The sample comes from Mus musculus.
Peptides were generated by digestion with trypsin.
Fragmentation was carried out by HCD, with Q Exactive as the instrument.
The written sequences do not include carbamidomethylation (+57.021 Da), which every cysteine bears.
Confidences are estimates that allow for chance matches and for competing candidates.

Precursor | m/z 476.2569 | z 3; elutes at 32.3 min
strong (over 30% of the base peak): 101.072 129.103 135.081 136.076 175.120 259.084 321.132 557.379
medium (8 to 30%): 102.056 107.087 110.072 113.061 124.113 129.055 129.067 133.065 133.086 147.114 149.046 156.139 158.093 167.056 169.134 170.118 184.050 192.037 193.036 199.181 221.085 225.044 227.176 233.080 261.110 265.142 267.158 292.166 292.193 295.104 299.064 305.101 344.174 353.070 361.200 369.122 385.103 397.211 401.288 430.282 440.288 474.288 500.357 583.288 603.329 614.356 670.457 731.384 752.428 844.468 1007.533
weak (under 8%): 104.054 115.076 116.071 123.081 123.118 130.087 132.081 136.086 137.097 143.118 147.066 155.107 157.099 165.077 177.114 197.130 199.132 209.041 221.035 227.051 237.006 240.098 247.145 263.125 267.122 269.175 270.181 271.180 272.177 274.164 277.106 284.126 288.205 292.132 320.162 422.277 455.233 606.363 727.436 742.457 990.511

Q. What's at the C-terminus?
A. Arginine (R)

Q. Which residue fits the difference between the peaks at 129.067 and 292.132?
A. Peak-to-peak difference 163.065; matches tyrosine (Y), residue mass 163.063.

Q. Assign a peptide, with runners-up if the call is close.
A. GAYKYIQELWR, probability 0.99

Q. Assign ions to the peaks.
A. Y immonium 136.076; a2 101.072; y1 175.120; y2 361.200; y4 603.329; y3 474.288; y7 1007.533; b2 129.067; y5 731.384; b5 583.288; y1-NH3 158.093; y2-NH3 344.174; y6 844.468; E immonium 102.056; int YKY 455.233; y7-NH3 990.511; b3 292.132

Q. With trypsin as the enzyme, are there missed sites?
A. 1: after K4.

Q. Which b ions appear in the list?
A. b2, b3 and b5.

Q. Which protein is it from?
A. Large ribosomal subunit protein eL15 (Rpl15, Q9CZM2), residues 2 to 12.

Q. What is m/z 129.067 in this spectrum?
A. Ion b2 is the peak at m/z 129.067: the first 2 residues (GA), charge 1+.